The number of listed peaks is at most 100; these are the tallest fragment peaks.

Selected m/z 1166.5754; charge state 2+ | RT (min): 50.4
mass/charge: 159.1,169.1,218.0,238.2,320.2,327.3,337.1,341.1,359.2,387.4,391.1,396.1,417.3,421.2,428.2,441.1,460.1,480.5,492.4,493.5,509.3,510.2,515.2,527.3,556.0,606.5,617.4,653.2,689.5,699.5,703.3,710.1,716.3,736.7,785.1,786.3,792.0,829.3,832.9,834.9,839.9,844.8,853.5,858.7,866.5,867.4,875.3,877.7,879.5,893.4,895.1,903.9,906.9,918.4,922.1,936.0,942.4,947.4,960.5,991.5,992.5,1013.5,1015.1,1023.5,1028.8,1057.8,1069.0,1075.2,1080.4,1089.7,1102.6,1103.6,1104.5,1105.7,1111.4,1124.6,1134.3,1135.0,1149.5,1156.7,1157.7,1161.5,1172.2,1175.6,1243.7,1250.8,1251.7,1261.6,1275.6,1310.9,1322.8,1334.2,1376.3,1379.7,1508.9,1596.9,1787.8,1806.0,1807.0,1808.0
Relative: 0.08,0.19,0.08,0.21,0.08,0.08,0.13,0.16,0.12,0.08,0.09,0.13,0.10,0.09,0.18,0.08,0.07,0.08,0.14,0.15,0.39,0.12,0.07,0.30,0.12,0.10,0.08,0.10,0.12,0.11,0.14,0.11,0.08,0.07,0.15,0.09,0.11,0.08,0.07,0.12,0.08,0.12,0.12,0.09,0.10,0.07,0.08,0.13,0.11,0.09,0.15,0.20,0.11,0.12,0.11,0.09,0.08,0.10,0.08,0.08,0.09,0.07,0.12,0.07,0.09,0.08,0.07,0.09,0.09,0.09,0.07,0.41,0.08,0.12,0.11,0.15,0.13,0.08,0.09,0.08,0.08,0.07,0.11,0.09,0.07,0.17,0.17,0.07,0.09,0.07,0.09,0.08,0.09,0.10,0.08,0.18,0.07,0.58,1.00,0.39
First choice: GDPASVPISEEFPLSVTNPYGR
How sure: 0.99
Modified residues: none; Chemical formula: C104H158N26O35; Error: -0.9 ppm; Explained intensity: 25%; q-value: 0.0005; Organism: Ruminiclostridium cellulolyticum; Precursor neutral mass: 2331.136 Da; Specificity: one end was not made by the enzyme; Stretches of unproven order: G1-A4, P7-S9, P13-L14, S15-N18, P19-R22
Labelled peaks: 341.1 b_4 | 428.2 b_5 | 492.4 y_4 | 509.3 b_6-H2O | 510.2 b_6-H2O isotope | 527.3 b_6 | 606.5 y_5 or b_7-H2O | 689.5 y_6-H2O | 893.4 y_8 | 1103.6 y_10 | 1104.5 y_10 isotope | 1157.7 prec-H2O++ | 1250.8 y_11 | 1379.7 y_12 | 1508.9 y_13 | 1787.8 y_16-H2O | 1806.0 y_16

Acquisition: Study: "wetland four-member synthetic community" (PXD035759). Cell pellets lysed in SDS/DTT buffer at 60 °C, TCA/acetone precipitation, filter-aided sample preparation with Trypsin/LysC digestion; 2D-LC-MS/MS, label-free, on an Orbitrap instrument. Recorded for this sample: organism: Ruminiclostridium cellulolyticum + Desulfovibrio vulgaris + Methanospirillum hungatei + Methanosaeta concilii; strain: H10 + Hildenborough + JF-1 + GP6; material: cells (quad-culture cell pellet); medium: modified VM medium with 10 g/L cellulose. Proteolytic enzyme: trypsin. MS/MS on LTQ Orbitrap Elite, fragmentation by HCD. MS2 resolution: low (0.5 m/z tolerance).